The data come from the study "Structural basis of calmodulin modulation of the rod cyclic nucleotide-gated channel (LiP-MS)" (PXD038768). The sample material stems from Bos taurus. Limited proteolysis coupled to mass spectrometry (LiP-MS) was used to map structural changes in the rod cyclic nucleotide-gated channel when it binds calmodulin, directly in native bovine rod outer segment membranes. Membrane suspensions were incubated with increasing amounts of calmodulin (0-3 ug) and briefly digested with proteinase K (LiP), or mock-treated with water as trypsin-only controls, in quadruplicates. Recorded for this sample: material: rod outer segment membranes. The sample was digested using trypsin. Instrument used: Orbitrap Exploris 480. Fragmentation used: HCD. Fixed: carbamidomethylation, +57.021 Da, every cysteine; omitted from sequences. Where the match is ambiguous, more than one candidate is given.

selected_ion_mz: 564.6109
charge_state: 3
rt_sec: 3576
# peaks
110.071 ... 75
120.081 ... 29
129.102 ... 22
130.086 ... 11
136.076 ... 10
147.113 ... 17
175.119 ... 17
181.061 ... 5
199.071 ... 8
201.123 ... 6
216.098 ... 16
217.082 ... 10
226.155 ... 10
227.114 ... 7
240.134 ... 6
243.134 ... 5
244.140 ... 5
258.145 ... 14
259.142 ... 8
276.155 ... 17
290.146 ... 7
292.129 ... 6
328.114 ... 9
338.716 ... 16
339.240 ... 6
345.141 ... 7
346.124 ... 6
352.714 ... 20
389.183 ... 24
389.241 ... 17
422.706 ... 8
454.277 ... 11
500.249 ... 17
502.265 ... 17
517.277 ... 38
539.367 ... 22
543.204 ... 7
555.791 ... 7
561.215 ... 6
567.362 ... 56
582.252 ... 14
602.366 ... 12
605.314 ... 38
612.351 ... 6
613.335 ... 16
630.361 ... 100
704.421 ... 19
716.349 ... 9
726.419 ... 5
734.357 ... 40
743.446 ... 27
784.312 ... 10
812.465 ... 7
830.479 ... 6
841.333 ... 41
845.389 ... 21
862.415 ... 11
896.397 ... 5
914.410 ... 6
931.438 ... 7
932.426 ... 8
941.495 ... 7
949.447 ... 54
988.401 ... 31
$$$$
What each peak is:
immonium H	110.071
immonium F	120.081
immonium Y	136.076
y1	175.119
b2-17	227.114
b2	244.140
y2	290.146
int FGS	292.129
b6^2+	352.714
b4	454.277
a5	539.367
b10^2+	555.791
b5	567.362
y4	582.252
b6	704.421
y6	784.312
y7	841.333
y8	988.401
Best candidate: SRPLIHFGSDYEDR
Probability correct: 99%
Runners-up: none close
Chemical formula: C74H110N22O24; Precursor error: +2.7 ppm; Termini: one end was not made by the enzyme; Order not shown by the fragments: S1-R2, P3-L4, S9-D10, Y11-E12